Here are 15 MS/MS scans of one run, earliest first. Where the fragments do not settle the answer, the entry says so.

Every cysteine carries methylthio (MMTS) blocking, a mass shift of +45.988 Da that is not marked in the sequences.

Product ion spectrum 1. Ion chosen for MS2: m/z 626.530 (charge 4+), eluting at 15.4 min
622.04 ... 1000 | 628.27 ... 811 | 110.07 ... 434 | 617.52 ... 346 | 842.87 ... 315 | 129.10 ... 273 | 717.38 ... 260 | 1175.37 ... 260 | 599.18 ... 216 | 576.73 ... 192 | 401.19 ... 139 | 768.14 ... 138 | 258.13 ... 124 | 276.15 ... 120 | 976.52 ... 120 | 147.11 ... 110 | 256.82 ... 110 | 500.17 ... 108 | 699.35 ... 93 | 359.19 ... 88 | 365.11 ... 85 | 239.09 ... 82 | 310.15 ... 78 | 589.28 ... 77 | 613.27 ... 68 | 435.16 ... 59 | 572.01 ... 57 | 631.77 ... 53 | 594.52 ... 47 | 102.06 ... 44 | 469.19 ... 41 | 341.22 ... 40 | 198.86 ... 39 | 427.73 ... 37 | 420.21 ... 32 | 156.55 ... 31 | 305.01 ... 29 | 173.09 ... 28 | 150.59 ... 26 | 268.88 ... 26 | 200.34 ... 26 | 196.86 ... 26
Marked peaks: 102.06 a1+; 110.07 H immonium; 129.10 y1-H2O+; 147.11 y1+; 173.09 a2+; 310.15 a3+; 359.19 y6++; 401.19 b7-H2O++; 427.73 y7++; 435.16 b4-H2O+; 717.38 y6+; 842.87 y14++
Interpretation: EAHDTHKGEEEQEEHPSKEEK (prob. 90%)

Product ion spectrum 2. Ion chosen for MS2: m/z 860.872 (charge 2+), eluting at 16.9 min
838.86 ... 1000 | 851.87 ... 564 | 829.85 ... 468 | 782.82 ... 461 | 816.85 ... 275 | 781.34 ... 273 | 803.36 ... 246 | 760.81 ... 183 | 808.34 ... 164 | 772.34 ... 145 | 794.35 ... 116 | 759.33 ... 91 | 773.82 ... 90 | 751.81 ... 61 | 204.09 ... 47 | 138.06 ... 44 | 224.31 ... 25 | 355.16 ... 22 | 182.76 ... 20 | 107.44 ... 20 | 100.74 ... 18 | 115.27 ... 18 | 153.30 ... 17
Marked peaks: nothing assigned
Interpretation: none found

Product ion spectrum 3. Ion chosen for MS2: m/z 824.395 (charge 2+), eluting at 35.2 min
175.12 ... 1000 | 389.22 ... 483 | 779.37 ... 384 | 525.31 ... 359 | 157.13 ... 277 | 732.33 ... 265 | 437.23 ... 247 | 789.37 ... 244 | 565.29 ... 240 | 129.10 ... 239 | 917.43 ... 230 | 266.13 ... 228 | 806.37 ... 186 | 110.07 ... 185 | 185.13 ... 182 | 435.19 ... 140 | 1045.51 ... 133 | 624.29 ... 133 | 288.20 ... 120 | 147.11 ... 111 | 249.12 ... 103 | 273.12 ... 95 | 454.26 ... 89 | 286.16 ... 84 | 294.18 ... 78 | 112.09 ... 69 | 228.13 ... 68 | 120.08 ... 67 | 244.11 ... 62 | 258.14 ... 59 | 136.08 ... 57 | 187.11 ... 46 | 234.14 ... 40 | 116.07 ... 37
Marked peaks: 112.09 R-NH3 immonium; 175.12 y1+; 185.13 b2+; 288.20 y2+; 624.29 y10++; 732.33 y12++; 789.37 y6+; 917.43 y7+
Interpretation: ALTDSDKQNEEELR (prob. 98%)

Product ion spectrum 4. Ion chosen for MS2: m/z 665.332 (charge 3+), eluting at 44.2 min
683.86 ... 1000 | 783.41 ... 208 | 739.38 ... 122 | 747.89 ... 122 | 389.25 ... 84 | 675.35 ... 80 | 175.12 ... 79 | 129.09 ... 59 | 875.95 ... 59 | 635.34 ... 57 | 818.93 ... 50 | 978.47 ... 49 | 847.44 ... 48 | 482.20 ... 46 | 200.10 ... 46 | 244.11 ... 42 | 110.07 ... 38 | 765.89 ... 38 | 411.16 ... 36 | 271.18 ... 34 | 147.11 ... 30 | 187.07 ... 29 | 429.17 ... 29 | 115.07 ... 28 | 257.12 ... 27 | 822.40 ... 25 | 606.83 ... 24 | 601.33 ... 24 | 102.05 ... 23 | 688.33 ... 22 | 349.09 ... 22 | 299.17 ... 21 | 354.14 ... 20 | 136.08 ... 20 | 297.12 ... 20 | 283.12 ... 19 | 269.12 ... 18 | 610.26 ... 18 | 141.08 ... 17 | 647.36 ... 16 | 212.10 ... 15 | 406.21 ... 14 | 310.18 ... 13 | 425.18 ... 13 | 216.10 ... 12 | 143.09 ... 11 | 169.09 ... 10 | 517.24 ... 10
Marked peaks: nothing assigned
Interpretation: unassigned

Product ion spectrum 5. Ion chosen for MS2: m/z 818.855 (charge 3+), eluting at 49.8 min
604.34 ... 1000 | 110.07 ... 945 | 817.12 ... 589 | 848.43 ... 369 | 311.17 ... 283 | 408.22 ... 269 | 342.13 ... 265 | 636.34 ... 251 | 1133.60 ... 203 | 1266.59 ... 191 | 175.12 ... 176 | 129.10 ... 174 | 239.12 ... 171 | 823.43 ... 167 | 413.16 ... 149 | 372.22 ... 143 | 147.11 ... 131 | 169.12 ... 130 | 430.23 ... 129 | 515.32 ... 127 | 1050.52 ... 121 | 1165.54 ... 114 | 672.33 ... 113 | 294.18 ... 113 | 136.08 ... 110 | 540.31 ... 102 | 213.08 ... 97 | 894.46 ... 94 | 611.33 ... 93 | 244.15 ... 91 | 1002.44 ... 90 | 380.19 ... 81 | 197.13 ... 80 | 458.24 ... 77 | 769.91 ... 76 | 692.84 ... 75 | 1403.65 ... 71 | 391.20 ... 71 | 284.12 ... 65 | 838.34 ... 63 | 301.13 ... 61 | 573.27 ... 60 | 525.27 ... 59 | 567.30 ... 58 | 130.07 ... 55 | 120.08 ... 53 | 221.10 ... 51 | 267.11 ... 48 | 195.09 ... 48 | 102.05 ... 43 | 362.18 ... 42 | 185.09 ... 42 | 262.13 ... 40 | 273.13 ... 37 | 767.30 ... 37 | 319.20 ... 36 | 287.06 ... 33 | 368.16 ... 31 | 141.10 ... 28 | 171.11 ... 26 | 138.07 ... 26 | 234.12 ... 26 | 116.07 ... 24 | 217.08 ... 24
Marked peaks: nothing assigned
Interpretation: no confident match

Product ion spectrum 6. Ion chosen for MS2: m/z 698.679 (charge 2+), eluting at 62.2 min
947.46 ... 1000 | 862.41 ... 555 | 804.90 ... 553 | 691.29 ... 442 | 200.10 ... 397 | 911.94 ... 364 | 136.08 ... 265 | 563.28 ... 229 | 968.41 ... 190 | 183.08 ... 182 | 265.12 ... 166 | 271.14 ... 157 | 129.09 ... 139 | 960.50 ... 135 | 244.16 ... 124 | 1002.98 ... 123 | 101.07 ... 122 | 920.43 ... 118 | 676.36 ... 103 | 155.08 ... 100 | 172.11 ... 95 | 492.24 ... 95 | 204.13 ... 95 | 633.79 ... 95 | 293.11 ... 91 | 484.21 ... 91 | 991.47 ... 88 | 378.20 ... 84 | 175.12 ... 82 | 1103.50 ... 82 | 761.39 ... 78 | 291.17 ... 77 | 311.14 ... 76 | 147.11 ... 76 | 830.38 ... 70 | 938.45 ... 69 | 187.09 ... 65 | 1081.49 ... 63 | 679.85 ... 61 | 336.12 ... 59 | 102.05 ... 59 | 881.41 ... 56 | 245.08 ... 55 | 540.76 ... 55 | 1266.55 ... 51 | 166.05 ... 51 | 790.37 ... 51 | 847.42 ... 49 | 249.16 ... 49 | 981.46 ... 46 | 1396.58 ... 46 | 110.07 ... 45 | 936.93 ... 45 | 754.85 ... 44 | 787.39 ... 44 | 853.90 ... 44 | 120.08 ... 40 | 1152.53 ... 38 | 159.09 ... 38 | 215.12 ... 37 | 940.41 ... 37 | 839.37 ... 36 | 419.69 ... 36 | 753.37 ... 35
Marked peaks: nothing assigned
Interpretation: unknown

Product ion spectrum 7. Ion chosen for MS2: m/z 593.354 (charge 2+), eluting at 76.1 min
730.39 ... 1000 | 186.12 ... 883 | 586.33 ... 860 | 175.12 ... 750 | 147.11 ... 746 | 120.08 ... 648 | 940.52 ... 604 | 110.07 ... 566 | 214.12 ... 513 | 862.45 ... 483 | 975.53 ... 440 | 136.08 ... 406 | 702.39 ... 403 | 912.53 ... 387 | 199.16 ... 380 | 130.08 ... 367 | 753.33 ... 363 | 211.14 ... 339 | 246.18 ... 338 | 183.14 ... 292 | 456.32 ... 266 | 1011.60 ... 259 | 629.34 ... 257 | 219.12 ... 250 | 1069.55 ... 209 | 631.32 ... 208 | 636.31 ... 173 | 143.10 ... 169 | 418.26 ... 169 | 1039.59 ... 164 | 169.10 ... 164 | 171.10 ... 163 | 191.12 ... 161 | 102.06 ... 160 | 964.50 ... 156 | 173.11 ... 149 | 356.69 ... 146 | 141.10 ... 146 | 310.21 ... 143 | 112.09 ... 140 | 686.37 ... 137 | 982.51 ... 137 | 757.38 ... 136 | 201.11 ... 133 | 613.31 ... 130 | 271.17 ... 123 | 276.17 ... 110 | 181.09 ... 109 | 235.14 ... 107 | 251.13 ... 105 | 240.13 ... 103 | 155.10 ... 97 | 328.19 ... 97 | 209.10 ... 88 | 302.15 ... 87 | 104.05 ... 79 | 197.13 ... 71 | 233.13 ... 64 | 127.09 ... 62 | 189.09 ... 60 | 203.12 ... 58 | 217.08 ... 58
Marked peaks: 102.06 E immonium; 112.09 R-NH3 immonium; 120.08 F immonium; 147.11 y1+; 246.18 y2+; 356.69 b6-H2O++; 456.32 y4+; 613.31 b5-H2O+; 631.32 b5+; 702.39 a6+; 730.39 b6+; 912.53 a8+; 940.52 b8+; 1011.60 y9-H2O+; 1039.59 b9+
Interpretation: REFPTVPLVK (prob. 50%)

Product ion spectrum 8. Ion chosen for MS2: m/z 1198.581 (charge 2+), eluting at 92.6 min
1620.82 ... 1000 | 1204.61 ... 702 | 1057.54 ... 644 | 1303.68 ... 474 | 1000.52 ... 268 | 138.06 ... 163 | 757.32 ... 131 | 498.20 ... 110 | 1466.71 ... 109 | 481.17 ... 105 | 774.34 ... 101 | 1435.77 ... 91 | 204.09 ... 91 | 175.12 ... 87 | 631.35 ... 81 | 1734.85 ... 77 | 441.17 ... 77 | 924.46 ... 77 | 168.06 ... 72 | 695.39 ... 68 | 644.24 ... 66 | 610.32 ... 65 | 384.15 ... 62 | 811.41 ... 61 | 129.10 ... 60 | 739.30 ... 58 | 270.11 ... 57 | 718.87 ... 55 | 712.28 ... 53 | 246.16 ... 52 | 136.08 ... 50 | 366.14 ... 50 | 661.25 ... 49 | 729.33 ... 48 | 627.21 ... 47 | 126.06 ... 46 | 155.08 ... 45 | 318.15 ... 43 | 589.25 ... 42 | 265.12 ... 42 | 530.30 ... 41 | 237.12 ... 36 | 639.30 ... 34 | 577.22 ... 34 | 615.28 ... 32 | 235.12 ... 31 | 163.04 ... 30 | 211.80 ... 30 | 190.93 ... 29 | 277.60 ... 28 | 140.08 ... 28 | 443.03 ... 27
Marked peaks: nothing assigned
Interpretation: unknown
Some peaks fit a peptide that may have been co-isolated: IYGPDNNPGYVFGPSANTGQVAR [z=2] - 175.12 y1+; 246.16 y2+; 530.30 y5+; 631.35 y6+; 774.34 b7+; 1000.52 y10+; 1057.54 y11+; 1204.61 y12+; 1303.68 y13+; 1620.82 y16+; 1734.85 y17+

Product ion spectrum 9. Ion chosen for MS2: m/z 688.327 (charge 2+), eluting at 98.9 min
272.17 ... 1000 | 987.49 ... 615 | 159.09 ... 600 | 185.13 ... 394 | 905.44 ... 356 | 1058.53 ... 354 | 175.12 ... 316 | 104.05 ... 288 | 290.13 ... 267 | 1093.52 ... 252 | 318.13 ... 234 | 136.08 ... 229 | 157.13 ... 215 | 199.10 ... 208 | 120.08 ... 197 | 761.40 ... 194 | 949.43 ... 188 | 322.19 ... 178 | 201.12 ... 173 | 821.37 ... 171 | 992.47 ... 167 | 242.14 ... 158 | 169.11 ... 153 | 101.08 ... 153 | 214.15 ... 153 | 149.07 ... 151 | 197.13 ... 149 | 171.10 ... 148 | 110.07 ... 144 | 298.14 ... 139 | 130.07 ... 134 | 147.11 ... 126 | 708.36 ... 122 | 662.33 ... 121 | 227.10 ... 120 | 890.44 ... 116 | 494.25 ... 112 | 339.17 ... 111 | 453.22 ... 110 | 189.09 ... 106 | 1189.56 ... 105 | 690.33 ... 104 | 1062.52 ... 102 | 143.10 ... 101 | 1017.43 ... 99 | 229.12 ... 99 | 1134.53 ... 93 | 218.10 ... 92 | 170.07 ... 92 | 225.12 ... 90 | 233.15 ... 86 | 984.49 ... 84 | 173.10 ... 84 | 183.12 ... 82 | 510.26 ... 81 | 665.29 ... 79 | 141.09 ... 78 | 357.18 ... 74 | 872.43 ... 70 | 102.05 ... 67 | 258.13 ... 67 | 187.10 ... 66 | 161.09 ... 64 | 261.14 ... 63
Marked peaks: nothing assigned
Interpretation: unknown

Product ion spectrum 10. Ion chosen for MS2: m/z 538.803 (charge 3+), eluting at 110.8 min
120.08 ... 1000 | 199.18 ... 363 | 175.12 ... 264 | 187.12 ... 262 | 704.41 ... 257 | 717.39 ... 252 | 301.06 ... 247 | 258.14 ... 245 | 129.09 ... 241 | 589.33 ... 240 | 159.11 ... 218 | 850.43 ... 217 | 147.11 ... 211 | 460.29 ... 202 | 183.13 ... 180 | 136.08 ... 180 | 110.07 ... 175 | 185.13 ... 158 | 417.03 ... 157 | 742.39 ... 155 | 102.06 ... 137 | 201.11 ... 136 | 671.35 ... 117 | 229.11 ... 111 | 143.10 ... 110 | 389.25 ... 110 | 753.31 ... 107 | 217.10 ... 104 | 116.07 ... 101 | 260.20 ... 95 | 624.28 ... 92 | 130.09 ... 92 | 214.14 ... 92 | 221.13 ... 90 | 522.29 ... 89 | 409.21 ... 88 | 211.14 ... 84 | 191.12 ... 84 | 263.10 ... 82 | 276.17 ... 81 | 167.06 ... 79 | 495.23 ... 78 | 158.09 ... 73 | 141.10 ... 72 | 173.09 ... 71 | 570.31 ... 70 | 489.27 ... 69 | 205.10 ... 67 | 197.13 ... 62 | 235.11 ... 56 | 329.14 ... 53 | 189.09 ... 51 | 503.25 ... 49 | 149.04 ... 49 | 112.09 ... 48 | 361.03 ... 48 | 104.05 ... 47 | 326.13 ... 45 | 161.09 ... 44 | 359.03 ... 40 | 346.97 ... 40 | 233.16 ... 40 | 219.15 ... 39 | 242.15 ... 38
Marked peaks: nothing assigned
Interpretation: none found

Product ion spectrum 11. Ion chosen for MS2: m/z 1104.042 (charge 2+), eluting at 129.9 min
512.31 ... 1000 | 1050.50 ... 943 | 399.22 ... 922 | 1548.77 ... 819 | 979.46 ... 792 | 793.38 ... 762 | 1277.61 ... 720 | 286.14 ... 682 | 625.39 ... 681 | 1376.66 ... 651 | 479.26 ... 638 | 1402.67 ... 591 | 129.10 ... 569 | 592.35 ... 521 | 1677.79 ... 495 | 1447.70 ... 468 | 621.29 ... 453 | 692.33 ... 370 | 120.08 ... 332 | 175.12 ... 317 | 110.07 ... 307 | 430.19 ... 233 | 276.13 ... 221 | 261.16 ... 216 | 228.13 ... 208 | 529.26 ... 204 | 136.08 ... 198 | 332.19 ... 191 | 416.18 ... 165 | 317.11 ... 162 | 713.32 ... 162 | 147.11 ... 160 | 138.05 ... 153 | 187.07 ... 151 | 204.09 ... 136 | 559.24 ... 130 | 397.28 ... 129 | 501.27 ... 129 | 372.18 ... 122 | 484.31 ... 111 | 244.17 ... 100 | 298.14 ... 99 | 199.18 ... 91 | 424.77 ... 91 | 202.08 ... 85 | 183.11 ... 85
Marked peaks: nothing assigned
Interpretation: not identified

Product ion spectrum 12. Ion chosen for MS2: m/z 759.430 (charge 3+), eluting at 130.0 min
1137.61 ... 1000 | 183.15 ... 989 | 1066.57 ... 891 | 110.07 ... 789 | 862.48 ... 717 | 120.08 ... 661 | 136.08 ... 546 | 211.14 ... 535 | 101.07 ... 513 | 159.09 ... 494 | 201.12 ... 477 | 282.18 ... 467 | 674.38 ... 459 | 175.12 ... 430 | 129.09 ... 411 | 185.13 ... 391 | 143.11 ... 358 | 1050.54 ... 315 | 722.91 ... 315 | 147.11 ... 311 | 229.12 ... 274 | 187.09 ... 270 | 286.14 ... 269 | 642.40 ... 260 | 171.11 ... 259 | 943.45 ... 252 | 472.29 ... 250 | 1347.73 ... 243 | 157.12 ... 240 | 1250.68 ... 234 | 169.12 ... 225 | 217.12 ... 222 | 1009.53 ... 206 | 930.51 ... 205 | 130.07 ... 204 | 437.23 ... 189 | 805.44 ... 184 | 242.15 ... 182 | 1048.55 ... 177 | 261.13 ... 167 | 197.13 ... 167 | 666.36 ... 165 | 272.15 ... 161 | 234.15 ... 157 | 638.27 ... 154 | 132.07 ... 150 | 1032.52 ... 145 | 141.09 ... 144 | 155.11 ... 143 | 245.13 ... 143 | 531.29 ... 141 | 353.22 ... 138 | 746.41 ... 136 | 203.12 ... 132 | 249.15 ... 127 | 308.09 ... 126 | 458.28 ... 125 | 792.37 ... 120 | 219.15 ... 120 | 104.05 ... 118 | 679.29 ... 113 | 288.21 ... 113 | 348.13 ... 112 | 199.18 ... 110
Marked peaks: nothing assigned
Interpretation: unknown
Some peaks fit a peptide that may have been co-isolated: AVPLAGFGYGLPISR [z=2] - 171.11 b2+; 175.12 y1+; 472.29 y4+; 862.48 y8+; 1066.57 y10+; 1137.61 y11+; 1250.68 y12+

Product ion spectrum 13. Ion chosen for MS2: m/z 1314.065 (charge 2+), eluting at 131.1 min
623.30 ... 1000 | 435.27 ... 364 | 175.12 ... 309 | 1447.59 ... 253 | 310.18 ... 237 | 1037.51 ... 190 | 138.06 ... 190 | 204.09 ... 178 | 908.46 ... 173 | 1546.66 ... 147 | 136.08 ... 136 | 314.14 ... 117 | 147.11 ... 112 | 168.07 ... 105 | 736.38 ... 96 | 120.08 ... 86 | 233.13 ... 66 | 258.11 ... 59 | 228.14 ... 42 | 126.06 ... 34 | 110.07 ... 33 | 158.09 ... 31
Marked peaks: nothing assigned
Interpretation: no reliable match

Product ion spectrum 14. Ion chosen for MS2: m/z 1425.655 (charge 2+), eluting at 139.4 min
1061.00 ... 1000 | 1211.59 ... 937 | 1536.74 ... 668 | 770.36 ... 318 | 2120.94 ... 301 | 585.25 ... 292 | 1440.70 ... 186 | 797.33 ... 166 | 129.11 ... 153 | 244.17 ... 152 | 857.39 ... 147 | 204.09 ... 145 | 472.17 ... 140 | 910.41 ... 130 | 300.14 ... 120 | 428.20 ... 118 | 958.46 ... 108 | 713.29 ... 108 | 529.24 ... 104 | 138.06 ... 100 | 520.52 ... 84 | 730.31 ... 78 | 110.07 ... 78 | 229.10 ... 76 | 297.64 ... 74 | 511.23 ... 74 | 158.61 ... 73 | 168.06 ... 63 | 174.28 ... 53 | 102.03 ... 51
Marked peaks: 229.10 int PM; 244.17 y2+; 300.14 int PMA; 472.17 int PPCQ; 529.24 int PMAQT; 585.25 int PPCQL; 713.29 b7-NH3+; 730.31 b7+; 770.36 y8+; 857.39 y9+; 958.46 y10+; 1061.00 y21++; 1211.59 y13+; 1536.74 y16+
Interpretation: NSPMAQTPPCQLPDIPGVTSPGAGDEPK (prob. 90%)

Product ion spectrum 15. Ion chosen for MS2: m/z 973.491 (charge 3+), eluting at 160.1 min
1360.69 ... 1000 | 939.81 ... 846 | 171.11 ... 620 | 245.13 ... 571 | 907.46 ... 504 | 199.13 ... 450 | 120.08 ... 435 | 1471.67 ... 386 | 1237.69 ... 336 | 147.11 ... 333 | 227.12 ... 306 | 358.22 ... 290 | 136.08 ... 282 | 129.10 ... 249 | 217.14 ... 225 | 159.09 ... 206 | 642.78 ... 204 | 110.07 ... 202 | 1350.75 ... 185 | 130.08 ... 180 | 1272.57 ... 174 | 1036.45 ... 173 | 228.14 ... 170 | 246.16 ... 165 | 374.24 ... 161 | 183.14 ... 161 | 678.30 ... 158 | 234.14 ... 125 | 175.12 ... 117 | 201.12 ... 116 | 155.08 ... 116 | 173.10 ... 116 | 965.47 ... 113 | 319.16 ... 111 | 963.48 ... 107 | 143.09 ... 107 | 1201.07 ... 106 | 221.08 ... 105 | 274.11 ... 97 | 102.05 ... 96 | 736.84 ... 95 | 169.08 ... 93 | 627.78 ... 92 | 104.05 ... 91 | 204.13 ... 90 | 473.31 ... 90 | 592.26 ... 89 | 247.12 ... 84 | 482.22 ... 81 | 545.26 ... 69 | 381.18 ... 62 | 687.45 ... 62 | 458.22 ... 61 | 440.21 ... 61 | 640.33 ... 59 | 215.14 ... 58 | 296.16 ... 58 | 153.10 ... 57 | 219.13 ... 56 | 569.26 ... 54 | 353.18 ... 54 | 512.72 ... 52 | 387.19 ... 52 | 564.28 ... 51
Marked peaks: 102.05 E immonium; 110.07 H immonium; 129.10 y1-H2O+; 147.11 y1+; 171.11 a2+; 296.16 b3+; 353.18 b4+; 374.24 y4+; 381.18 int PGPE; 473.31 y5+; 687.45 y7+; 907.46 y28+++; 939.81 y29+++; 1237.69 y12+; 1350.75 y13+; 1360.69 y28++
Interpretation: TPPGPEGGLCSLEAAAALGLDHQTLVGAVK (prob. 90%)

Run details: This one is from Gallus gallus. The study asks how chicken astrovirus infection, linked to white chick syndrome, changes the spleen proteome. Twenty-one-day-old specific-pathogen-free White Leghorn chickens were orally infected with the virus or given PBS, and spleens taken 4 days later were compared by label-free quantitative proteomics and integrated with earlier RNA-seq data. Sample conditions: strain: specific-pathogen-free White Leghorn; material: spleen; time: 4 days post-infection. The proteins were cleaved with trypsin. The spectra were recorded on Q Exactive.